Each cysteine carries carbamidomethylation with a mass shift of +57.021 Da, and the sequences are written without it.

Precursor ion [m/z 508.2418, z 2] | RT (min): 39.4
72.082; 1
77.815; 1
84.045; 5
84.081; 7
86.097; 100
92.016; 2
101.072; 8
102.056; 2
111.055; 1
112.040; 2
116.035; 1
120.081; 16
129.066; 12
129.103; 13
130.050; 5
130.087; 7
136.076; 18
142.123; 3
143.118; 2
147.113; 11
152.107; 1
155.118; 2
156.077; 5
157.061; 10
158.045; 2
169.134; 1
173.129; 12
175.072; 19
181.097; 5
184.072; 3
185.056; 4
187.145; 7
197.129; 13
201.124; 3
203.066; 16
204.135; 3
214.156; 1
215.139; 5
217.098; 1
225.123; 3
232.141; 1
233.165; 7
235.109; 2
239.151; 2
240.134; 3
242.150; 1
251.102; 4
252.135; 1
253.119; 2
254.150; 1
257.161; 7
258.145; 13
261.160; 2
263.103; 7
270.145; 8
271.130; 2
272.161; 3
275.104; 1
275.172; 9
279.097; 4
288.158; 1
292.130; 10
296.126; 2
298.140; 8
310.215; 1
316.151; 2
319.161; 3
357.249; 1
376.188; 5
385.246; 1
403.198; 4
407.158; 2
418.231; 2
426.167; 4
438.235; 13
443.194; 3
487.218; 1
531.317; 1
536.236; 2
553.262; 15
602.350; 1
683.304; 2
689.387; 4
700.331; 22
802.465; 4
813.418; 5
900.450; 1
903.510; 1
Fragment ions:
| m/z | ion |
|---|---|
| 84.045 | immonium E-H2O |
| 84.081 | immonium K-NH3 |
| 86.097 | immonium L/I |
| 102.056 | immonium E |
| 120.081 | immonium F |
| 129.103 | y1-H2O |
| 130.087 | y1-NH3 |
| 136.076 | immonium Y |
| 147.113 | y1 |
| 173.129 | internal SL-CO |
| 175.072 | a2 |
| 185.056 | b2-H2O |
| 201.124 | internal SL |
| 203.066 | b2 |
| 233.165 | internal LF-CO |
| 261.160 | internal LF |
| 288.158 | a3 |
| 298.140 | b3-H2O |
| 316.151 | b3 |
| 407.158 | internal ENY |
| 536.236 | y4-NH3 |
| 553.262 | y4 |
| 683.304 | y5-NH3 |
| 700.331 | y5 |
| 813.418 | y6 |
| 900.450 | y7 |
Sequences that fit:
1) DSLFENYK | 70%

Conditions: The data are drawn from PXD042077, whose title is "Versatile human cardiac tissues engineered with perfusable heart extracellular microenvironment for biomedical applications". Sample: Sus scrofa domesticus. Conditions of this sample: material: decellularized heart extracellular matrix hydrogel. Digested with trypsin. MS/MS on Q Exactive HF, fragmentation by HCD.